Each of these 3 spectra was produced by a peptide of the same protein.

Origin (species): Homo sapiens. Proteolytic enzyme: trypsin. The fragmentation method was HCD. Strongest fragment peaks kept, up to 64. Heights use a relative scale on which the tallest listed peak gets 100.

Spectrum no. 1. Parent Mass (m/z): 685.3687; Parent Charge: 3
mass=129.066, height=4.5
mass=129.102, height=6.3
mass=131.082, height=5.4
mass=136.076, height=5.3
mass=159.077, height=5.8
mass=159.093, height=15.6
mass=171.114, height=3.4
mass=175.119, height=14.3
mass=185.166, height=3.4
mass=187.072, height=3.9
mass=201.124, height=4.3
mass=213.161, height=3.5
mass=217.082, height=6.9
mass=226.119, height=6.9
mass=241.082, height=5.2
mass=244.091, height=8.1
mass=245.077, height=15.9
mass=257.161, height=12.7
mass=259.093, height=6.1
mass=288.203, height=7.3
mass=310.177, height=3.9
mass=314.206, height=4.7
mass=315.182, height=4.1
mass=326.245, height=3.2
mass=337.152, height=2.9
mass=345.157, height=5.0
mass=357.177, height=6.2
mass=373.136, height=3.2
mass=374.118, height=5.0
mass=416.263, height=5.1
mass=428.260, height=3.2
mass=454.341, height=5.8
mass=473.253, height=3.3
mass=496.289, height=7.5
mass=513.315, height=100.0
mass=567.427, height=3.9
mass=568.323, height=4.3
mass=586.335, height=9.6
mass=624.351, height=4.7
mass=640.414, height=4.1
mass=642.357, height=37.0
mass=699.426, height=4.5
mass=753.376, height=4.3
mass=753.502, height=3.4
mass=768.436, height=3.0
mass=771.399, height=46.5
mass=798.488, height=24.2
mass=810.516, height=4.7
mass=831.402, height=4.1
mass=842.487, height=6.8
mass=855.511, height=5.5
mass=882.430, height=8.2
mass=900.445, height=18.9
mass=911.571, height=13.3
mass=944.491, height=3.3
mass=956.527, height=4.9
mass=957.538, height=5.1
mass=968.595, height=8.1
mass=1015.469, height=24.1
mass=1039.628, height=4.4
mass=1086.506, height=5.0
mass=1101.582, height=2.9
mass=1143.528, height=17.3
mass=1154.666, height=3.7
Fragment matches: 129.066 (int. GA), 131.082 (a2), 159.077 (b2), 159.093 (imm. W), 171.114 (int. LG), 175.119 (y1), 185.166 (int. LV-CO), 187.072 (int. AD), 213.161 (int. LV), 217.082 (int. DE-CO), 226.119 (int. PQ), 241.082 (int. EE-H2O), 244.091 (int. GAD), 245.077 (int. DE), 257.161 (y4^2), 259.093 (int. EE), 288.203 (y2), 315.182 (int. WK), 326.245 (int. LVL), 345.157 (b3), 357.177 (int. LGAD), 373.136 (int. GADE), 374.118 (int. DEE), 416.263 (y3), 454.341 (int. KLVL), 473.253 (b4), 496.289 (y4-NH3), 513.315 (y4), 568.323 (b5-H2O), 586.335 (b5), 624.351 (y5-H2O), 642.357 (y5), 771.399 (y6), 798.488 (b7), 882.430 (y7-H2O), 900.445 (y7), 911.571 (b8), 968.595 (b9), 1015.469 (y8), 1039.628 (b10), 1086.506 (y9), 1143.528 (y10), 1154.666 (b11)
Proposed peptides:
- SAWKLVLLGADEEEPQLR (99%)

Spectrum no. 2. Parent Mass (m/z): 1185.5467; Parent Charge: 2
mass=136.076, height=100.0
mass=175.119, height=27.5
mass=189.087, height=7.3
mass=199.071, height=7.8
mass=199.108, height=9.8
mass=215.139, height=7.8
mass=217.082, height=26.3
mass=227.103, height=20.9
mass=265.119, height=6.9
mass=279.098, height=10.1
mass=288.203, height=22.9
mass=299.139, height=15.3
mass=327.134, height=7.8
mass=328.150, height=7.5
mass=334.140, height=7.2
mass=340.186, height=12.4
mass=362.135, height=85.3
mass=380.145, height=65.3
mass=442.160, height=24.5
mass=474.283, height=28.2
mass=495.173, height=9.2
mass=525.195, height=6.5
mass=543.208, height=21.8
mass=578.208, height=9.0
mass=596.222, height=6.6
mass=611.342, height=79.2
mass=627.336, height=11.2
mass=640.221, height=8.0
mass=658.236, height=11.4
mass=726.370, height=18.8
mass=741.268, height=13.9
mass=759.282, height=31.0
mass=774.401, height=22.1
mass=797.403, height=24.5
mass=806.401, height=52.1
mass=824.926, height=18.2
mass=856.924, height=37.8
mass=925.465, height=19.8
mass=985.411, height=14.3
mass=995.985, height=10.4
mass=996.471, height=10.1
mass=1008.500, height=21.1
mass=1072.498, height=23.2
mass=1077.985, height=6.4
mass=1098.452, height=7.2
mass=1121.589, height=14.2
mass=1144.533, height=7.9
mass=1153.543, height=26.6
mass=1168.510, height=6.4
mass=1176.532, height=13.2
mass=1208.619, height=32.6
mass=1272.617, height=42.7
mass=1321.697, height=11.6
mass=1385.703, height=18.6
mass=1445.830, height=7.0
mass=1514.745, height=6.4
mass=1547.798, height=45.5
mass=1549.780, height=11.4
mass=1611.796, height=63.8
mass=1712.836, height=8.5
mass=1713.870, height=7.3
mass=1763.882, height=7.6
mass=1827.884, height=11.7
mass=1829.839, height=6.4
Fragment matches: 136.076 (imm. Y), 175.119 (y1), 189.087 (a2), 199.071 (b2-H2O), 199.108 (int. TP), 217.082 (b2), 227.103 (int. PE), 265.119 (int. TY), 279.098 (int. YD), 288.203 (y2), 299.139 (int. YY-CO), 327.134 (int. YY), 328.150 (int. TPE), 340.186 (int. PEL), 362.135 (b3-H2O), 380.145 (b3), 442.160 (int. YYD), 474.283 (y3), 525.195 (b4-H2O), 543.208 (b4), 611.342 (y4), 640.221 (b5-H2O), 658.236 (b5), 726.370 (y5), 741.268 (b6-H2O), 759.282 (b6), 774.401 (y13-CH4SO^2), 797.403 (y6), 806.401 (y13^2), 824.926 (y14-CH4SO^2), 856.924 (y14^2), 925.465 (y7), 1008.500 (y8-CH4SO), 1072.498 (y8), 1121.589 (y9-CH4SO), 1153.543 (p-CH4SO^2), 1176.532 (p-H2O^2), 1208.619 (y10-CH4SO), 1272.617 (y10), 1321.697 (y11-CH4SO), 1385.703 (y11), 1514.745 (y12), 1547.798 (y13-CH4SO), 1611.796 (y13), 1712.836 (y14), 1763.882 (y15-CH4SO), 1827.884 (y15)
Proposed peptides:
- DTYYDTPELSLM(+15.99)QADHWLR (99%)

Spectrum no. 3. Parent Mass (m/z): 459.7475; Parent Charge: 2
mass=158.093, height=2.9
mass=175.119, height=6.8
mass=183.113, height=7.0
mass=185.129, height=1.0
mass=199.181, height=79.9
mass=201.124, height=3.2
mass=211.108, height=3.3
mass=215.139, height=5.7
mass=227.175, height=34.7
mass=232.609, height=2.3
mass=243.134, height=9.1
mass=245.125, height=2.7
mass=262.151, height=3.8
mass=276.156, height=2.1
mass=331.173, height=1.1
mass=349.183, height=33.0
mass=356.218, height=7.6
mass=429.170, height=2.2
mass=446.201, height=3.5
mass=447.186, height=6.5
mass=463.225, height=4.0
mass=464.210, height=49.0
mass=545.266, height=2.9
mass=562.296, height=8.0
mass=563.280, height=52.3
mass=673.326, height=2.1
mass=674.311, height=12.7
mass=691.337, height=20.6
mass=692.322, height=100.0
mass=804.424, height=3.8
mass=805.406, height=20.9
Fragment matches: 158.093 (y1-NH3), 175.119 (y1), 199.181 (a2), 215.139 (int. LE-CO), 227.175 (b2), 232.609 (y4^2), 243.134 (int. LE), 245.125 (y2-NH3), 262.151 (y2), 331.173 (y3-H2O), 349.183 (y3), 356.218 (b3), 446.201 (y4-H2O), 447.186 (y4-NH3), 464.210 (y4), 545.266 (y5-H2O), 563.280 (y5), 674.311 (y6-H2O), 692.322 (y6), 805.406 (y7)
Proposed peptides:
- LLEVN(+0.98)SSR (99%)

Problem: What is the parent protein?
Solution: Thiamine-triphosphatase (THTPA, Q9BU02).

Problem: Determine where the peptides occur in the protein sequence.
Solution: DTYYDTPELSLMQADHWLR (37-55), SAWKLVLLGADEEEPQLR (126-143), LLEVNSSR (209-216).

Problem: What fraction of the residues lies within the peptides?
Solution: Covered: 45 of 230 residues = 20%.